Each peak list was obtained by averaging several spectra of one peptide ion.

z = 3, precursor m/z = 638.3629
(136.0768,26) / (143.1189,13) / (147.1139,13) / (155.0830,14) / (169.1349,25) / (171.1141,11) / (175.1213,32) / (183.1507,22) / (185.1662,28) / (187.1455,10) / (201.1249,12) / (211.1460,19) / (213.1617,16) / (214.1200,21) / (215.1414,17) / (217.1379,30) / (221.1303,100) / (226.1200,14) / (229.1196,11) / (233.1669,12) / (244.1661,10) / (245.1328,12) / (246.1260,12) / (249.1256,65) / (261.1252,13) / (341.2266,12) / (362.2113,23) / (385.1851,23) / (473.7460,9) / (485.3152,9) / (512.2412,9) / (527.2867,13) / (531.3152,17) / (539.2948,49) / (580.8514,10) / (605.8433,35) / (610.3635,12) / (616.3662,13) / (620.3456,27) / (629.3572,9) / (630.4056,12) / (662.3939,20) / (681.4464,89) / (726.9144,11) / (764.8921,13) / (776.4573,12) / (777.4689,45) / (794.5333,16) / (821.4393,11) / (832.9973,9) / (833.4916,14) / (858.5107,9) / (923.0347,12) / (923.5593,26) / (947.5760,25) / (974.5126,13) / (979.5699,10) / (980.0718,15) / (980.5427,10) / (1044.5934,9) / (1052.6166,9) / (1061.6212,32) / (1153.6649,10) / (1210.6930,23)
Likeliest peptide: TFLVEIGTEELPPKALR (0.99)
Explained intensity: 50%; Bonds covered: 11 of 16; Source protein: Glycine--tRNA ligase beta subunit (glyS, P00961); Protein positions: 5-21; Protein's organism: Escherichia coli; Order taken from the database: T1-F2, P12-L16
Marked peaks: 143.1189 (int(IG-CO)); 171.1141 (int(IG)); 175.1213 (y1); 183.1507 (int(LP-CO)); 185.1662 (int(LV-CO)); 201.1249 (int(VE-CO)); 211.1460 (int(LP)); 213.1617 (int(LV)); 221.1303 (a2); 229.1196 (int(VE)); 249.1256 (b2); 341.2266 (y6 2+); 362.2113 (b3); 605.8433 (y11 2+); 662.3939 (y12 2+); 681.4464 (y6); 726.9144 (y13 2+); 776.4573 (y14 2+); 794.5333 (y7); 832.9973 (y15 2+); 833.4916 (y15 2+ M+1); 923.5593 (y8); 1052.6166 (y9); 1153.6649 (y10); 1210.6930 (y11)

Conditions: Sample species: Escherichia coli. The fragmentation method was HCD.